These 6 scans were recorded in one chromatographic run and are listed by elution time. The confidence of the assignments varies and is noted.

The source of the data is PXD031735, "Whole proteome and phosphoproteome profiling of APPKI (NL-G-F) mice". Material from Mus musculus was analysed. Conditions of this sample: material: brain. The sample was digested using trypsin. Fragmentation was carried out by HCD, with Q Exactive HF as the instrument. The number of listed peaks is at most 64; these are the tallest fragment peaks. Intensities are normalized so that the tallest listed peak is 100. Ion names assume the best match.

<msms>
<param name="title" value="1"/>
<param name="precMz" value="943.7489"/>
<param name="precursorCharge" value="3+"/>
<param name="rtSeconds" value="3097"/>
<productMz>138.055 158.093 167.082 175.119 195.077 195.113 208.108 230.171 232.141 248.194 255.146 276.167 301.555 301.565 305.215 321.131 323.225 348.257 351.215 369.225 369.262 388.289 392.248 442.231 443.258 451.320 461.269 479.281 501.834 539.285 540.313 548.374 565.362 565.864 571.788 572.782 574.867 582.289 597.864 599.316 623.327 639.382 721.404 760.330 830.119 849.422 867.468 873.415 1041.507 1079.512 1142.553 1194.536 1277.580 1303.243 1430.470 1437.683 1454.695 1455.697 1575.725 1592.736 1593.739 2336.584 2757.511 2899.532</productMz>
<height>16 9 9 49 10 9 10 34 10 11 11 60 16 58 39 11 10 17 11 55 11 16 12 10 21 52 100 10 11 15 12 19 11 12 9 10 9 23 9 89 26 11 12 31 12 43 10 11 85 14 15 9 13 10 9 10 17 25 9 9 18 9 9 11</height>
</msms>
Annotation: y1-NH3 158.093; y1 175.119; y2 276.167; cleaved tag 305.215; b1 392.248; b2-H2O 461.269; b2 479.281; y5-NH3 582.289; y5 599.316; y6 760.330; y7 873.415; y9 1041.507; y10 1142.553; y13-NH3 1437.683; y13 1454.695; y13 M+1 1455.697
Top hit: [+304.2071]-SSPVNNHS[+79.9663]S[+79.9663]PSQTPALC[+58.0055]PPETR picked at isotope +1, probability 0.40; [+304.2071]-SS[+79.9663]PVNNHSS[+79.9663]PSQTPALC[+58.0055]PPETR picked at isotope +1, probability 0.30; [+304.2071]-SS[+79.9663]PVNNHS[+79.9663]SPSQTPALC[+58.0055]PPETR picked at isotope +1, probability 0.10
Localization is not certain.

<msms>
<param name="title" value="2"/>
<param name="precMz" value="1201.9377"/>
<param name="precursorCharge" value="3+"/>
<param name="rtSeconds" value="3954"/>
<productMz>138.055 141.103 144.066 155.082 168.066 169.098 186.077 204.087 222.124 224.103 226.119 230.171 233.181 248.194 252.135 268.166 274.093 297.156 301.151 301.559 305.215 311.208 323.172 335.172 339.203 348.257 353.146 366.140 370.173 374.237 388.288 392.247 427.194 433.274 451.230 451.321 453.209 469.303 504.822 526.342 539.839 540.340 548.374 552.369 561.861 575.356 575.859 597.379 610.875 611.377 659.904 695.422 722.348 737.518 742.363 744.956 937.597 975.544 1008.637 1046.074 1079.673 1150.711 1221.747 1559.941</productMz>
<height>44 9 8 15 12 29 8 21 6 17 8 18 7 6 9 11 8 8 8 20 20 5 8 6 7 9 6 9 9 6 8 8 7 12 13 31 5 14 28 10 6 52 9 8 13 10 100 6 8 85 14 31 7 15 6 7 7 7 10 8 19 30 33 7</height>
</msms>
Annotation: nothing assigned
Top hit: no peptide assigned

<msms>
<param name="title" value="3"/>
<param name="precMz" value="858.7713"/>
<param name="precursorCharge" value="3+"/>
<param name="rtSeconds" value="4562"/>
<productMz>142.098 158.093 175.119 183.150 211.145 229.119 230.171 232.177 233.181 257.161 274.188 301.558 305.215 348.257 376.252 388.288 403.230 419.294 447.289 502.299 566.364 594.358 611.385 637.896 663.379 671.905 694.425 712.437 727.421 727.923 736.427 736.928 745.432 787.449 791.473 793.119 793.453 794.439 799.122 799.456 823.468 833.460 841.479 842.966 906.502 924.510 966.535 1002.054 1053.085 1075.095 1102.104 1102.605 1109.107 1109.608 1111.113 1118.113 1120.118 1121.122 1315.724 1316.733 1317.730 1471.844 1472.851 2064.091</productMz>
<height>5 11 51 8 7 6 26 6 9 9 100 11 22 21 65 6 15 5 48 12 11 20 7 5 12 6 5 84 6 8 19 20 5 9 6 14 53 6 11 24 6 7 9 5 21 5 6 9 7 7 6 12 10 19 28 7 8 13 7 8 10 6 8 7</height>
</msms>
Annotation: nothing assigned
Top hit: unknown

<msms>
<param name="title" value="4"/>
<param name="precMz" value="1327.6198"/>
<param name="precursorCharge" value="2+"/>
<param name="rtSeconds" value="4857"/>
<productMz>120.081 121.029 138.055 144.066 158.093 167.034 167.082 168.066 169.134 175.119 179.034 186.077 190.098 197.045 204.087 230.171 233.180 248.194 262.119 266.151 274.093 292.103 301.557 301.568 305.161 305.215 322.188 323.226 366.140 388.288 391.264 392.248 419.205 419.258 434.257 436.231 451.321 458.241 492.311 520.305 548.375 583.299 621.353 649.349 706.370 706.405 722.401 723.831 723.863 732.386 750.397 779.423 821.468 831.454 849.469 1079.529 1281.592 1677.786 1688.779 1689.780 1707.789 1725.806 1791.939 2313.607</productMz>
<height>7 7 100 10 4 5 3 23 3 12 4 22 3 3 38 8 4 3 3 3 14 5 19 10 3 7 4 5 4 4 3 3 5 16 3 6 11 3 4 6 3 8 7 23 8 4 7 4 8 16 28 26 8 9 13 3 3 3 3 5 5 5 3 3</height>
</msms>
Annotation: imm F 120.081; y1-NH3 158.093; y1 175.119; y2-NH3 305.161; cleaved tag 305.215; y2 322.188; a1 391.264; y3-NH3 419.205; b1 419.258; y3 436.231; internal PVFN 458.241; a2 492.311; b2 520.305; y4 583.299; a3 621.353; b3 649.349; a4 722.401; b4-H2O 732.386; b4 750.397; y6 779.423; a5 821.468; b5-H2O 831.454; b5 849.469; y10-H3PO4 1079.529
Top hit: (tmtpro)-NTETVPSQNNSGSSS(ph)PVFNFR picked at isotope +1, probability 0.50; (tmtpro)-NTETVPSQNN(deam)SGSSS(ph)PVFNFR, probability 0.10; (tmtpro)-NTETVPS(ph)QNNSGSSSPVFNFR picked at isotope +1, probability 0.10; (tmtpro)-NTETVPSQNNSGSS(ph)SPVFNFR picked at isotope +1, probability 0.10
Source protein: Calmodulin-regulated spectrin-associated protein 3 (Camsap3, Q80VC9)

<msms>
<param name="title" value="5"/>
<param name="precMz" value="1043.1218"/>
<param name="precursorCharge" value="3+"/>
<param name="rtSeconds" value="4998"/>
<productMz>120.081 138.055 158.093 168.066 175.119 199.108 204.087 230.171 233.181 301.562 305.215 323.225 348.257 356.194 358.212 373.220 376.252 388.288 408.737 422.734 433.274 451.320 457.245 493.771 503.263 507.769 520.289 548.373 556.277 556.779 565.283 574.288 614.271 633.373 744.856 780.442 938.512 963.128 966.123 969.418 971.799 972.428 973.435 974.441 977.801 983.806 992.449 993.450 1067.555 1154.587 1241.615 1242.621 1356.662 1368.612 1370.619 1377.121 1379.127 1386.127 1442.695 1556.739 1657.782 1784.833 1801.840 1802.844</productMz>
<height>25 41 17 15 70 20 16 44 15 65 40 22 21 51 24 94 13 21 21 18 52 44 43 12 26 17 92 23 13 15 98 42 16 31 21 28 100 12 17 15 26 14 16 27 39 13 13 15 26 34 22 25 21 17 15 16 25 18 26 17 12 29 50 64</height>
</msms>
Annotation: imm F 120.081; y1-NH3 158.093; y1 175.119; internal PT 199.108; cleaved tag 305.215; y3-NH3 356.194; b4-H3PO4 2+ 358.212; y3 373.220; b5-H3PO4 2+ 422.734; b1 433.274; y4-NH3 503.263; y4 520.289; b8-H3PO4 2+ 614.271; y5 633.373; y6 780.442; y8 938.512; y9 1067.555; y10 1154.587; y11 1241.615; y11 M+1 1242.621; y13 1442.695; y14 1556.739; y15 1657.782; y17 1801.840; y17 M+1 1802.844
Top hit: (tmtpro)-QGS(ph)RES(ph)TDGSTNSNSSEGTFIFPTR picked at isotope +1, probability 0.55; (tmtpro)-QGS(ph)REST(ph)DGSTNSNSSEGTFIFPTR picked at isotope +1, probability 0.20; (tmtpro)-QGS(ph)RESTDGS(ph)TNSNSSEGTFIFPTR picked at isotope +1, probability 0.15
Localization is not certain.
Source protein: Regulating synaptic membrane exocytosis protein 3 (Rims3, Q80U57)

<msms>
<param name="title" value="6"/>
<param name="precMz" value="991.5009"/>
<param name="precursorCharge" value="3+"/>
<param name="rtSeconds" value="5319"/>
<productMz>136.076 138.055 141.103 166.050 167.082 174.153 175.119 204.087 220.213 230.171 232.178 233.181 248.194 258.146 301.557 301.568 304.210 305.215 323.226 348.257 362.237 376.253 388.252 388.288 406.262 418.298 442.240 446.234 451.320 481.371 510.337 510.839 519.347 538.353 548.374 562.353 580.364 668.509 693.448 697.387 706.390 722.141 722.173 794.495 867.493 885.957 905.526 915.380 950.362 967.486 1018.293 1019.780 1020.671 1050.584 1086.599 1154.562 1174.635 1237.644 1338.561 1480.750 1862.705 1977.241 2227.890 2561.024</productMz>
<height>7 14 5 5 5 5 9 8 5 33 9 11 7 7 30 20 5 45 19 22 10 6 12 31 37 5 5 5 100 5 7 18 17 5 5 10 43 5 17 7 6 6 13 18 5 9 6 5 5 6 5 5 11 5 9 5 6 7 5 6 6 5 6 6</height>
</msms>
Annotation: imm Y 136.076; cleaved tag 305.215; b1 406.262; y1 451.320; b4-H3PO4 2+ 510.839; b2 519.347; y2-H2O 562.353; y2 580.364; y3 693.448; b7-H3PO4 2+ 697.387; y4 794.495; y5-H2O 905.526; b4-H3PO4 1020.671; y6 1086.599; y10 1480.750
Top hit: [+304.2071]-TIK[+304.2071]S[+79.9663]PC[+58.0055]DSGYSYETIEK[+304.2071] picked at isotope +1, probability 0.90
Source protein: Microtubule-associated protein 1B (Map1b, P14873)